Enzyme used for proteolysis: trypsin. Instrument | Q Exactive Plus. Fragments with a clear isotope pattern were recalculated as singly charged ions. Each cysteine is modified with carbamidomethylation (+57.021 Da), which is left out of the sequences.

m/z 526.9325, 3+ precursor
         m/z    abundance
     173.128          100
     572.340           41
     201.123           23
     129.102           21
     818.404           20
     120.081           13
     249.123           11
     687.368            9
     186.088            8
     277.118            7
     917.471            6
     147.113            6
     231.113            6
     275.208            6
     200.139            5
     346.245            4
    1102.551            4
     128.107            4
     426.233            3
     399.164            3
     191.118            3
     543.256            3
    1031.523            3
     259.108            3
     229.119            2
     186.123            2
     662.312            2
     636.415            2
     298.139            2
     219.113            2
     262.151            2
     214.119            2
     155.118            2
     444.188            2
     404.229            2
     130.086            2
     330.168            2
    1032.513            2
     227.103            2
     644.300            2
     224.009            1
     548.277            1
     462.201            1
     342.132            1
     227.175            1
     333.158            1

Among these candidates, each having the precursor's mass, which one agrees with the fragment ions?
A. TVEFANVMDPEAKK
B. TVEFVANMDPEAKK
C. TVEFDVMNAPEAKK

A, namely TVEFANVMDPEAKK. Counting the matched b and y ions gives 13 for A, 9 for B and 7 for C.

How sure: very strong
What each peak is: 173.13 a2, 572.34 y5, 201.12 b2, 129.10 y1-H2O, 818.40 y7, 120.08 Imm-F, 249.12 int EF-CO, 687.37 y6, 186.09 int AN, 277.12 int EF, 917.47 y8, 147.11 y1, 275.21 y2, 200.14 int AK, 346.25 y3, 1102.55 y10, 426.23 int PEAK, 191.12 int FA-CO, 1031.52 y9, 259.11 int EF-H2O, 229.12 int VE, 186.12 int NV-CO, 662.31 b6, 298.14 int PEA, 219.11 int FA, 214.12 int NV, 130.09 y1-NH3, 330.17 b3, 227.10 int PE, 644.30 b6-H2O, 548.28 b5, 462.20 int EFAN, 342.13 int DPE, 333.16 int FAN